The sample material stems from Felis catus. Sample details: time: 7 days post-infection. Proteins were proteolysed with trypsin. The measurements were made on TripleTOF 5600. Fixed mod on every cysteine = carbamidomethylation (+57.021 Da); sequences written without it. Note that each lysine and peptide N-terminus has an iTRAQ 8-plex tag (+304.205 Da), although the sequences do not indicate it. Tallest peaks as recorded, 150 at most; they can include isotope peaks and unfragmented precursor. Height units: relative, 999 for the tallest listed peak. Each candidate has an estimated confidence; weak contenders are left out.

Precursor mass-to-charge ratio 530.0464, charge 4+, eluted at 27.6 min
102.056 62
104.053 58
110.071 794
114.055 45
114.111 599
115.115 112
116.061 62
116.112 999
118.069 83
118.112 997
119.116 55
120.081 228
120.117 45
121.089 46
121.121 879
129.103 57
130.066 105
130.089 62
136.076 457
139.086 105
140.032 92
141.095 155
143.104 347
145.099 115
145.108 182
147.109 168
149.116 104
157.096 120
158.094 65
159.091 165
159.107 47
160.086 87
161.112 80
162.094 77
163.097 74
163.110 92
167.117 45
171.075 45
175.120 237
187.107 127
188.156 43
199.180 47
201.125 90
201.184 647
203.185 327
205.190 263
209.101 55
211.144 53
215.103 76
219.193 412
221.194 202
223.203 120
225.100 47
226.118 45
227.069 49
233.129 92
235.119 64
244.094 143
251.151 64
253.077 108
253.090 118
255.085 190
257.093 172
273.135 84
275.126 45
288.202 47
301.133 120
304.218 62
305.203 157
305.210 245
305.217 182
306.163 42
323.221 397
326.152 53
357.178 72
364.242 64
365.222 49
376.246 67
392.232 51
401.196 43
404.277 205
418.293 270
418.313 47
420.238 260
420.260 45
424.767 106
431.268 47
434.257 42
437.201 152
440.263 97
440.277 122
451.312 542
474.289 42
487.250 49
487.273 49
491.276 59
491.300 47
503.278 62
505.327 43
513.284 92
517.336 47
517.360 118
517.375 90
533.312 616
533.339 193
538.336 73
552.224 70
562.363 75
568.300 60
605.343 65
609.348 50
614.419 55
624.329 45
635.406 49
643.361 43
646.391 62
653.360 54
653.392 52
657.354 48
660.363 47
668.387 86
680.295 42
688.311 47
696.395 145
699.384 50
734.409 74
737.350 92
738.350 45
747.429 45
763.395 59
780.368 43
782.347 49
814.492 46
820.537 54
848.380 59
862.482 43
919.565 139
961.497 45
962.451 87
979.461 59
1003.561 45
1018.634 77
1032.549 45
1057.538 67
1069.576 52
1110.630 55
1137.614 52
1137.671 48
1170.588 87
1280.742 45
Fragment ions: 451.31: y1 | 404.28: b1 | 517.36: b2 | 614.42: b3 | 424.77: b5(2+) | 919.57: b6 | 1018.63: b7 | 668.39: b9(2+) | 102.06: imm(E) | 104.05: imm(M) | 110.07: imm(H) | 159.09: imm(W) | 305.21: tag ion | 114.11: reporter ion | 115.12: reporter ion | 116.11: reporter ion | 118.11: reporter ion | 119.12: reporter ion | 120.12: reporter ion | 121.12: reporter ion
Putative IDs:
  VLPPHAVWMEDSK (prob. 99%)
Modifications: only the fixed ones
Elemental formula: C83[13C]14H153N23[15N]2O25S
Error: -1.7 ppm
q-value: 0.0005
Measured neutral mass: 2116.156 Da
Order taken from the database: P4-H5, W8-M9, E10-S12